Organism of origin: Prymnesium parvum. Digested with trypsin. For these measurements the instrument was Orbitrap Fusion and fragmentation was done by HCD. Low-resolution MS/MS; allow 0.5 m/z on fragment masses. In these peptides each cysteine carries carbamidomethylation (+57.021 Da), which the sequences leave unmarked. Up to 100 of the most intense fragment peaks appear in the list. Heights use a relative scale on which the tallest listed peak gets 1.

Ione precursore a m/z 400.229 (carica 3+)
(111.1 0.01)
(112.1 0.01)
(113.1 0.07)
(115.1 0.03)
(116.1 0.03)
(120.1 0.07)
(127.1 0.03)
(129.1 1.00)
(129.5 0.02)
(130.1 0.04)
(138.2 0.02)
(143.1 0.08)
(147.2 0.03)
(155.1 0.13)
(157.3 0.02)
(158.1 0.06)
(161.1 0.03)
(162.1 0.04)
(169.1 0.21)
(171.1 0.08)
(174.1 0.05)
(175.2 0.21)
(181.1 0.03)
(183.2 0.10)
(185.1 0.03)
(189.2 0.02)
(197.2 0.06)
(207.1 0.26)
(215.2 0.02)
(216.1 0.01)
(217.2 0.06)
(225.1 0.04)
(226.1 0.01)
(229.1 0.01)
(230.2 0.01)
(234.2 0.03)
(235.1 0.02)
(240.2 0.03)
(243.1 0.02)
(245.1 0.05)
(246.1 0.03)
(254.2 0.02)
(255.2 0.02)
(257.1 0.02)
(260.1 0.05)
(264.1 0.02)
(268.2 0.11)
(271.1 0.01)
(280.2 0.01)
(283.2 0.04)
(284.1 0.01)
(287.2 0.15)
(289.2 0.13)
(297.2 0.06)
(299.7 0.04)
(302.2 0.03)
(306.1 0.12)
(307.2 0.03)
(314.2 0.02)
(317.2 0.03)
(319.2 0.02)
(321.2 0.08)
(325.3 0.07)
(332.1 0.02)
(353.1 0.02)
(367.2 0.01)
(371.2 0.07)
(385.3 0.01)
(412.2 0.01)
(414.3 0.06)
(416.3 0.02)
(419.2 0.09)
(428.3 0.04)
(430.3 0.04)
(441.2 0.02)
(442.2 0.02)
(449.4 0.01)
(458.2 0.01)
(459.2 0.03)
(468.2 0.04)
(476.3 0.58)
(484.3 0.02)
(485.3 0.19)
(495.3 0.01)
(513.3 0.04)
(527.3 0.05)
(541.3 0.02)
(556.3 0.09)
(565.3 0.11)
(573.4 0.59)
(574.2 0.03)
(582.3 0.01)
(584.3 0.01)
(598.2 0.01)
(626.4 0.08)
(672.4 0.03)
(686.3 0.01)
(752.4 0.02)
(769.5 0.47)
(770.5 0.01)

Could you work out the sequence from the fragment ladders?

Precursor: m/z 400.229; charge: 3+; neutral mass: 1197.665 Da.

The y ladder begins at 19.018 (water plus a proton) and is read from the C-terminus:
y1 175.2: +156.2 = R
y2 306.1: +130.9 = M
y3 419.2: +113.1 = L/I
y4 476.3: +57.1 = G
y5 573.4: +97.1 = P
y6 672.4: +99.0 = V
y7 769.5: +97.1 = P
What remains between the final y ion and the whole peptide (MH+)? 429.2 = a stretch that the mass alone does not identify

Reading the b ions from the N-terminus, with a proton (1.007) as the start:
b2 171.1: +170.1 = a gap consistent with A + V, or G + L/I
b3 302.2: +131.1 = M
b4 430.3: +128.1 = K/Q
b5 527.3: +97.0 = P
b6 626.4: +99.1 = V

Together the steps give (170.1 Da)M(K/Q)PVPGLMR, with each open stretch written as its mass. Mass does not tell L from I, so L stands for either.

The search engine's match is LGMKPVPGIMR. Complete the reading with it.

The gap of 170.1 is LG, calculated 170.106.
Its calculated mass is 1197.673 Da, and the precursor gives 1197.665.

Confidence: 99%
Identified fragments:
175.2	y(1)
306.1	y(2)
419.2	y(3)
476.3	y(4)
573.4	y(5)
287.2	y(5)++
672.4	y(6)
769.5	y(7)
171.1	b(2)
302.2	b(3)
430.3	b(4)
527.3	b(5)
626.4	b(6)
158.1	y(1)-NH3
289.2	y(2)-NH3
459.2	y(4)-NH3
556.3	y(5)-NH3
143.1	a(2)
770.5	y(7) 13C